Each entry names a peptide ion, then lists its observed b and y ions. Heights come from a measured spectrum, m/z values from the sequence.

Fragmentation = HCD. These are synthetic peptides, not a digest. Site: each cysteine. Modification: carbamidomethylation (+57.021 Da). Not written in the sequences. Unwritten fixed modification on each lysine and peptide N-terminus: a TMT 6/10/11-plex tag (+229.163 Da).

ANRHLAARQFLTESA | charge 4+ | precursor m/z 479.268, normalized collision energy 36
```text
[177.087,41] = y2
[286.179,19] = b3++
[301.207,4] = b1
[354.709,4] = b4++
[373.895,6] = b8+++
[411.251,4] = b5++
[416.581,14] = b9+++
[465.604,24] = b10+++
[503.298,28] = b11+++
[536.981,40] = b12+++
[579.995,100] = b13+++
[609.006,14] = b14+++
[754.444,5] = b11++
[804.968,6] = b12++
```

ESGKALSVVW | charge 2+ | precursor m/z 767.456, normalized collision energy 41
```text
[205.097,14] = y1
[304.166,4] = y2
[359.213,21] = b1
[446.245,8] = b2
[466.284,33] = b5++
[503.266,6] = b3
[522.826,48] = b6++
[566.342,100] = b7++
[615.877,19] = b8++
[665.411,4] = b9++
[860.524,13] = b4
[931.561,11] = b5
[1044.645,7] = b6
[1131.677,6] = b7
[1175.699,3] = y9
```

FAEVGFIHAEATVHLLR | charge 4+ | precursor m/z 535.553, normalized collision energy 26
```text
[175.119,27] = y1
[269.677,81] = y4++
[288.203,29] = y2
[319.211,6] = y5++
[369.735,5] = y6++
[377.239,9] = b1
[382.884,69] = y10+++
[401.287,66] = y3
[405.253,14] = y7++
[420.579,14] = y11+++
[448.276,19] = b2
[469.602,7] = y12+++
[469.775,7] = y8++
[488.609,16] = y13+++
[505.293,38] = y9++
[521.632,7] = y14+++
[538.346,68] = y4
[565.813,29] = b8++
[573.823,100] = y10++
[577.318,79] = b3
[580.309,8] = b14+++
[588.325,5] = y16+++
[601.332,20] = b9++
[630.365,17] = y11++
[637.414,15] = y5
[665.853,32] = b10++
[676.387,18] = b4
[701.372,33] = b11++
[703.899,8] = y12++
[732.410,31] = y13++
[733.408,100] = b5
[738.462,14] = y6
[751.896,22] = b12++
[781.944,6] = y14++
[801.430,7] = b13++
[809.499,21] = y7
[880.477,83] = b6
[938.542,31] = y8
[993.561,43] = b7
[1009.579,32] = y9
[1146.638,4] = y10
```